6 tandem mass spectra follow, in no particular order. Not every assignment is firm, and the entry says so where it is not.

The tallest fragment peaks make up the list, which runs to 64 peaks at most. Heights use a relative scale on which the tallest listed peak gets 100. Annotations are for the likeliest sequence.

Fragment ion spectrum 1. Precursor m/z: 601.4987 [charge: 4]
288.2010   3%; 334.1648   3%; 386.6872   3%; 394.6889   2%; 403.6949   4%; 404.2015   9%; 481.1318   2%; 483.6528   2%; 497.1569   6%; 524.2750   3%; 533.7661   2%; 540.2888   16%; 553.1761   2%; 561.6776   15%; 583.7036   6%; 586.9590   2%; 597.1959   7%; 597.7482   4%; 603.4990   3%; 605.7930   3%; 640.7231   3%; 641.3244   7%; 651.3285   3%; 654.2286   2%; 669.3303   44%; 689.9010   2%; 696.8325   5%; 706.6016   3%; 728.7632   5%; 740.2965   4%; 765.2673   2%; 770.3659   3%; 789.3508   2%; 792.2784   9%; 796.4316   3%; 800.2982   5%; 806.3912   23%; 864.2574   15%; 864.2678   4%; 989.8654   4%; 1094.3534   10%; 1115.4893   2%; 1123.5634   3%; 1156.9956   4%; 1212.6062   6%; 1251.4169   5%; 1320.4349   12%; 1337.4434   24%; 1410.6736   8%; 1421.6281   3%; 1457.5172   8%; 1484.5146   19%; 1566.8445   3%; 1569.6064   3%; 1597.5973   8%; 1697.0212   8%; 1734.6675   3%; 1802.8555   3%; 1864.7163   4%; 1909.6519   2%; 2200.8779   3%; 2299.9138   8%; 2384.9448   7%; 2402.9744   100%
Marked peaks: none made
Best match: no confident match

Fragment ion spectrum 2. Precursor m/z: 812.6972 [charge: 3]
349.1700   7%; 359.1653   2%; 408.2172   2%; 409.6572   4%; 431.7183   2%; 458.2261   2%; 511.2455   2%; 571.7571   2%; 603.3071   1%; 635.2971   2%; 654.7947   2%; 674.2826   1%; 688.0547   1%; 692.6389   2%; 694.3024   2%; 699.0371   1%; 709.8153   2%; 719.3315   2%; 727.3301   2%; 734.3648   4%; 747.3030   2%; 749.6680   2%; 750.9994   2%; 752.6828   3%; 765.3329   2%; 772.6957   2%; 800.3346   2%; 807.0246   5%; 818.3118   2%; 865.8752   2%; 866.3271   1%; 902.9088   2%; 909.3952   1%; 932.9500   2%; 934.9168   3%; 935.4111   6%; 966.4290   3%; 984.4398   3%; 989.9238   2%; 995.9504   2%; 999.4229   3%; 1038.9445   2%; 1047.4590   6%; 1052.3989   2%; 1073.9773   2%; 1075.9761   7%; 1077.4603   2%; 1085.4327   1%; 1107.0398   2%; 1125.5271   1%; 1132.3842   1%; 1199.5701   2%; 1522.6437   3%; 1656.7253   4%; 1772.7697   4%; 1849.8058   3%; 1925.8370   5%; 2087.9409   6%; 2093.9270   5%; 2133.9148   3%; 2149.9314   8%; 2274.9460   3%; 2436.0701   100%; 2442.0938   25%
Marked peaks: none made
Best match: no reliable match

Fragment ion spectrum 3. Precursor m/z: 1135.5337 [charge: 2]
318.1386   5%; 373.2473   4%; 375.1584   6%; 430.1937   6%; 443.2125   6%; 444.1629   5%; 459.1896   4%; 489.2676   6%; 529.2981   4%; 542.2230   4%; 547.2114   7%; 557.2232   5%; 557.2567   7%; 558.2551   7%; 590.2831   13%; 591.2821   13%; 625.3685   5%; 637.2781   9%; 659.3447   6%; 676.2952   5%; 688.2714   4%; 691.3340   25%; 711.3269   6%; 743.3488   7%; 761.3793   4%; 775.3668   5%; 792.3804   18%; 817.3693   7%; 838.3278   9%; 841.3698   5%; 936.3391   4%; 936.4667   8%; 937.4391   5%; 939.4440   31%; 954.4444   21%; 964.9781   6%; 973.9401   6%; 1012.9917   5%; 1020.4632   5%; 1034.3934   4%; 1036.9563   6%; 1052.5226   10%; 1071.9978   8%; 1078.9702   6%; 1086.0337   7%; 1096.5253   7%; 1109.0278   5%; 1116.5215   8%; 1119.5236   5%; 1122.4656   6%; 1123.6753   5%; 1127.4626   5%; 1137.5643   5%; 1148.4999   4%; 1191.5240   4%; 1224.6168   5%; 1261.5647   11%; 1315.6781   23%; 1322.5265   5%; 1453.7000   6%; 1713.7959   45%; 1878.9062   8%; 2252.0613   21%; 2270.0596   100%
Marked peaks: none made
Best match: no peptide assigned

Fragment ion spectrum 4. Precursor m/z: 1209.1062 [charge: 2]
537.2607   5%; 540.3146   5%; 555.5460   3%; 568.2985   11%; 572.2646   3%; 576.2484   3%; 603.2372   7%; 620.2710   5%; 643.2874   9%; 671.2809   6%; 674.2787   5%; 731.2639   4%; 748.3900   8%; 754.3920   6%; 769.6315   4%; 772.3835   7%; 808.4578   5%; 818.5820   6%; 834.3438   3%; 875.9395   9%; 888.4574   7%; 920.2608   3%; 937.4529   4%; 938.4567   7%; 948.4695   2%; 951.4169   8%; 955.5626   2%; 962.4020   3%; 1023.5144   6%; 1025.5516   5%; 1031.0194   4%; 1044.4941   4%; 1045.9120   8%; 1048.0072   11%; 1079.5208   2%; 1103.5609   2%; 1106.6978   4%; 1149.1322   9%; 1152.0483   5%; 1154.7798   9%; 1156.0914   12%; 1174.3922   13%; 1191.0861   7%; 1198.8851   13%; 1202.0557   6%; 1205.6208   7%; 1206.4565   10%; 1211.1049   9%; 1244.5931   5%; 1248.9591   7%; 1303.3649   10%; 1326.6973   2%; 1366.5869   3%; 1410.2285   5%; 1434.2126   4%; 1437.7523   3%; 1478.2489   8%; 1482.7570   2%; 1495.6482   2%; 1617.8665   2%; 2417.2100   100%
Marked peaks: y6 = 748.3900; y13 = 1437.7523; b5 = 568.2985; b10 = 1079.5208; y10-NH3 = 1103.5609; y19-NH3^2 = 1031.0194; parent = 2417.2100
Best match: LPEDLPADEVFAAISTVQMQSR
Reliability: about even
Alternative assignments: none found

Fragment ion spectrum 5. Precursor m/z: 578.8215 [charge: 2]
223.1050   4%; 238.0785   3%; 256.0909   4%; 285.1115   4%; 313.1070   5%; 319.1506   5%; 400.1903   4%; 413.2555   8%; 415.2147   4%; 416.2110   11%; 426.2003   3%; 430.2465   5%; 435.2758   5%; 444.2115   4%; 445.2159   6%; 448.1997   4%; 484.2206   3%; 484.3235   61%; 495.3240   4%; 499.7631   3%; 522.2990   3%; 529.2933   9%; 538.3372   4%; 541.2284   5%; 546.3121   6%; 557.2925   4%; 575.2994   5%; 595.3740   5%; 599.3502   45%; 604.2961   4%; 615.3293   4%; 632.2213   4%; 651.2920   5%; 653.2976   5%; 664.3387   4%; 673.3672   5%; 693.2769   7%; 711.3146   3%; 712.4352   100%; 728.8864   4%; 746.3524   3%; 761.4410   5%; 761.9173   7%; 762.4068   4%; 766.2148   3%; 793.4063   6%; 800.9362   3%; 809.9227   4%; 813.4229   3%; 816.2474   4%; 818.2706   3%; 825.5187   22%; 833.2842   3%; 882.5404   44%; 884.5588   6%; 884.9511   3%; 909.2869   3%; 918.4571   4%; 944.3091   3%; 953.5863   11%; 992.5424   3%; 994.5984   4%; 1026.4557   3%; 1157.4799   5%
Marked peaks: none made
Best match: not identified

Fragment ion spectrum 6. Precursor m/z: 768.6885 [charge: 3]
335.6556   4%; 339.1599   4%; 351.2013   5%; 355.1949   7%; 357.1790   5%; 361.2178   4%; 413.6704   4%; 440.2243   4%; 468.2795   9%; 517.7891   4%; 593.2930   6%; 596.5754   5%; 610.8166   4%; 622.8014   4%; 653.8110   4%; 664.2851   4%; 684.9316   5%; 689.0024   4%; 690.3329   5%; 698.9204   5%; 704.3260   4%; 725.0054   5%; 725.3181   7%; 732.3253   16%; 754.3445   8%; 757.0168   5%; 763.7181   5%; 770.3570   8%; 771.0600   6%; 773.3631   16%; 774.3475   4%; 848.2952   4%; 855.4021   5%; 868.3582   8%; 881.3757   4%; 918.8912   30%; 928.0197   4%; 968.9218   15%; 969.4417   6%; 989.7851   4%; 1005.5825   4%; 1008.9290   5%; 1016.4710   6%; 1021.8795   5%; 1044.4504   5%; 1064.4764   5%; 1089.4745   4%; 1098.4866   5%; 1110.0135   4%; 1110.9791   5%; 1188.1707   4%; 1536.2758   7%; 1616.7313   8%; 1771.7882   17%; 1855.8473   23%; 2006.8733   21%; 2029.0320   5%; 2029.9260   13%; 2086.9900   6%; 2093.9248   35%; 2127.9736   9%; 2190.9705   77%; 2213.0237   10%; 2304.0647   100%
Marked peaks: none made
Best match: no confident match

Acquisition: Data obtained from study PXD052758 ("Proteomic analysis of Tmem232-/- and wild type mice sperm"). The origin of the sample is Mus musculus. Peptides were produced with trypsin as the protease. For these measurements the instrument was timsTOF Pro. Fragment peaks have been charge-reduced to 1+ wherever their charge could be determined.